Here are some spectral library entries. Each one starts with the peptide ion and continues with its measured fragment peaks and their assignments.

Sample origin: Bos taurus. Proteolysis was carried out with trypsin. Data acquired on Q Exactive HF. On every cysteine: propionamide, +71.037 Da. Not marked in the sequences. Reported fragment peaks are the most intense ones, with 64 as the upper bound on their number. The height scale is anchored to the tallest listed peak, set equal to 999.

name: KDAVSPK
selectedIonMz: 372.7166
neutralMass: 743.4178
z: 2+
productMz: [60.045, 70.066, 72.081, 73.047, 74.060, 83.061, 84.045, 84.081, 86.097, 87.055, 91.057, 101.071, 101.107, 102.055, 110.071, 113.071, 115.086, 116.070, 127.087, 129.055, 129.102, 130.086, 131.082, 147.113, 155.081, 159.076, 175.119, 187.071, 199.108, 216.097, 218.149, 226.117, 226.155, 227.102, 234.145, 244.131, 244.166, 285.009, 285.162, 287.007, 329.170, 331.197, 355.069, 355.198, 356.069, 357.066, 363.681, 364.203, 388.227, 401.211, 414.242, 417.245, 459.268, 466.229, 484.246, 488.281, 501.296, 545.268, 546.285, 570.301, 587.324, 589.329, 598.322, 616.330]
rel: [59, 367, 66, 44, 41, 25, 112, 999, 41, 41, 50, 96, 54, 24, 27, 28, 22, 23, 122, 44, 412, 51, 66, 142, 100, 52, 88, 27, 23, 28, 34, 39, 76, 39, 22, 21, 279, 40, 77, 31, 43, 84, 34, 63, 60, 47, 47, 403, 32, 23, 48, 45, 118, 31, 25, 55, 102, 30, 22, 33, 56, 44, 25, 294]
assignment: ["immonium S", "immonium P", "immonium V", null, null, null, null, "immonium K-NH3", null, null, null, null, "a1+", null, null, null, null, null, null, null, "y1-H2O+", "y1-NH3+", null, "y1+", null, null, null, null, "b4-NH3++", null, null, "b2-H2O+", "y2-H2O+", "b2-NH3+", null, "b2+", "y2+", null, null, null, null, "y3+", null, "internal AVSP", null, null, null, "p-NH3++", null, null, "b4+", null, null, null, "b5-NH3+", null, "y5+", null, null, null, null, null, "b6+", "y6+"]
Match probability: 0.95

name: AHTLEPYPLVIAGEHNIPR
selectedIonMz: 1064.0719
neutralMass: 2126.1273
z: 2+
productMz: [175.089, 175.119, 175.201, 175.215, 181.108, 192.076, 209.103, 211.143, 215.138, 239.115, 261.124, 266.125, 272.171, 292.140, 303.563, 310.150, 344.180, 362.183, 377.231, 379.210, 385.253, 395.241, 405.225, 423.236, 441.230, 481.230, 506.266, 509.235, 524.281, 534.269, 552.277, 632.377, 636.355, 658.376, 788.435, 812.394, 822.412, 893.451, 960.028, 1006.534, 1022.539, 1046.568, 1055.055, 1071.597, 1105.610, 1315.750, 1317.716, 1478.790, 1479.808, 1558.852, 1575.864, 1687.873, 1704.892, 1817.960, 1919.004]
rel: [50, 30, 42, 31, 49, 59, 522, 33, 42, 41, 33, 32, 99, 134, 51, 308, 31, 39, 30, 51, 29, 30, 169, 128, 25, 31, 49, 81, 91, 228, 445, 33, 103, 43, 70, 73, 67, 129, 42, 85, 28, 54, 86, 29, 91, 311, 37, 38, 53, 31, 999, 36, 135, 96, 71]
assignment: [null, "y1+", null, null, "a2+", null, "b2+", "internal PL", "internal TL", "internal HT", "internal PY", null, "y2+", "b3-H2O+", null, "b3+", "internal TLE", null, null, null, "y3+", "a4+", "b4-H2O+", "b4+", "internal TLEP", null, null, null, "a5+", "b5-H2O+", "b5+", null, "y5+", "y12++", "y14++", "b7+", "y7+", "y8+", "y17++", "y9+", "b9+", null, "p-H2O++", null, "y10+", "y12+", null, "y13+", null, "y14-NH3+", "y14+", "y15-NH3+", "y15+", "y16+", "y17+"]
Match probability: 0.99

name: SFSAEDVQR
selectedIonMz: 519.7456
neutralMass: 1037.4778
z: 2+
productMz: [72.081, 74.060, 84.045, 84.081, 86.097, 88.040, 100.948, 101.071, 107.941, 110.071, 120.081, 129.102, 130.086, 131.082, 136.076, 136.813, 143.118, 145.060, 147.113, 155.082, 157.133, 159.077, 159.113, 167.055, 175.119, 201.124, 203.084, 207.113, 215.137, 223.155, 227.174, 235.107, 258.144, 272.999, 299.063, 300.060, 303.580, 310.178, 344.975, 359.027, 369.225, 401.176, 402.244, 411.545, 426.246, 469.236, 475.305, 478.229, 487.238, 491.801, 502.259, 514.264, 517.278, 525.313, 540.680, 638.398, 646.311, 717.347, 766.460, 803.461, 804.380]
rel: [351, 67, 153, 196, 627, 63, 52, 307, 53, 140, 225, 320, 144, 92, 379, 49, 63, 86, 269, 63, 55, 93, 77, 133, 321, 74, 83, 999, 61, 57, 62, 229, 107, 65, 551, 129, 115, 77, 105, 80, 70, 131, 96, 65, 407, 63, 74, 64, 240, 78, 69, 68, 101, 348, 60, 104, 131, 115, 130, 108, 381]
assignment: ["immonium V", null, "immonium E-H2O", null, null, "immonium D", null, "immonium Q", null, null, "immonium F", null, null, null, null, null, null, null, null, null, null, null, null, null, "y1+", null, null, "a2+", null, null, null, "b2+", null, null, null, null, null, null, null, null, null, null, "y3+", null, null, null, null, null, null, null, null, null, null, null, null, null, "y5+", "y6+", null, null, "y7+"]
Match probability: 0.99

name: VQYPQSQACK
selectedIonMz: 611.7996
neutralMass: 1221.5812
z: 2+
productMz: [86.097, 92.486, 101.072, 117.103, 129.102, 130.086, 136.075, 143.118, 147.113, 171.113, 175.118, 182.081, 185.165, 194.081, 200.139, 211.108, 212.956, 212.978, 213.159, 219.078, 226.120, 228.134, 228.161, 242.086, 253.118, 259.091, 260.096, 293.115, 294.115, 300.154, 321.159, 355.069, 356.070, 360.197, 391.196, 405.149, 414.966, 416.703, 498.231, 512.247, 515.239, 553.752, 579.763, 607.289, 735.342, 832.397, 902.459, 995.462, 1009.468]
rel: [109, 27, 33, 228, 54, 22, 93, 70, 67, 107, 39, 101, 93, 43, 33, 218, 43, 47, 26, 53, 53, 999, 47, 22, 97, 32, 55, 34, 62, 37, 45, 33, 34, 40, 78, 25, 25, 186, 80, 37, 29, 25, 38, 103, 33, 640, 27, 297, 71]
assignment: [null, null, "immonium Q", null, "y1-H2O+", "y1-NH3+", "immonium Y", null, "y1+", null, null, null, null, null, "a2+", "b2-NH3+", null, null, null, null, "internal PQ", "b2+", null, null, null, null, null, null, null, null, "y2+", null, null, null, "b3+", null, null, "y7++", "y8++", "internal PQSQA", null, "y9-NH3++", null, "y5+", "y6+", "y7+", null, "y8+", null]
Match probability: 0.99